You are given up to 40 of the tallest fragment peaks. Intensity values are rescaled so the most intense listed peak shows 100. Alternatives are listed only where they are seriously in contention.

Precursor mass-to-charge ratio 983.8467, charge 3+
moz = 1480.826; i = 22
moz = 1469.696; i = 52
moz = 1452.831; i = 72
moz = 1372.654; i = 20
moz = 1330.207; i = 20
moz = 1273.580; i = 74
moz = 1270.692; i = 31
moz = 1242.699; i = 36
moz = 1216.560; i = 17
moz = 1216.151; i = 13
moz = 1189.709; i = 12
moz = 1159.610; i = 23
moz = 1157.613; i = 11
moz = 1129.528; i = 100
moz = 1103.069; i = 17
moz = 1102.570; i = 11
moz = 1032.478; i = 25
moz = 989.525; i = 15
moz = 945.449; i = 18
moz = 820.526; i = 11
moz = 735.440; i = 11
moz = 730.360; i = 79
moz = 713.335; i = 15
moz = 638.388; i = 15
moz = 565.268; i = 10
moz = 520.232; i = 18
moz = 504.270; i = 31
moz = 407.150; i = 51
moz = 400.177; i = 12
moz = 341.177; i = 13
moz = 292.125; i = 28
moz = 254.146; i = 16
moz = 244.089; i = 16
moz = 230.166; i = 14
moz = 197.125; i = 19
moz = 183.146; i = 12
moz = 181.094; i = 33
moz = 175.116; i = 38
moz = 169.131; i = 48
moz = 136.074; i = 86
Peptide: YQDLLISRPALPLPVGSPSSQPESLER (99%)
Modifications: none
Precursor error: -14.4 ppm
Share of listed intensity explained: 86%
From protein: 2-(3-amino-3-carboxypropyl)histidine synthase subunit 2 (Dph2, Q9CR25)
Position in protein: 172-198
Taxon: Mus musculus
Neutral mass: 2948.518 Da
Peak annotations: 1129.528 [y10]; 136.074 [imm Y]; 730.360 [y6]; 1273.580 [y12]; 1452.831 [a13]; 1469.696 [y14]; 407.150 [b3]; 169.131 [internal PV-CO]; 175.116 [y1]; 1242.699 [a11]; 504.270 [y4]; 1270.692 [b11]; 292.125 [b2]; 1032.478 [y9]; 1480.826 [b13]; 1372.654 [y13]; 197.125 [internal PV]; 945.449 [y8]; 520.232 [b4]; 1216.560 [y11]; 1103.069 [y21^2 M+1]; 244.089 [internal QD]; 254.146 [internal PVG]; 989.525 [b8]; 713.335 [y6-NH3]; 341.177 [internal PVGS]; 400.177 [internal PSSQ]; 1157.613 [b10]; 1102.570 [y21^2]; 565.268 [y10^2]

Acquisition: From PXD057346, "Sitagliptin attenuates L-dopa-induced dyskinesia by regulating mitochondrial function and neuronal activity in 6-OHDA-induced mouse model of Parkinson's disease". Species sampled: Mus musculus. Sample conditions: run type: fraction series; material: striatum; mixed conditions: vehicle + L-dopa and sitagliptin + L-dopa; fraction: fraction 01. Cleavage enzyme: trypsin. Instrument = Orbitrap Exploris 240; fragmentation = HCD.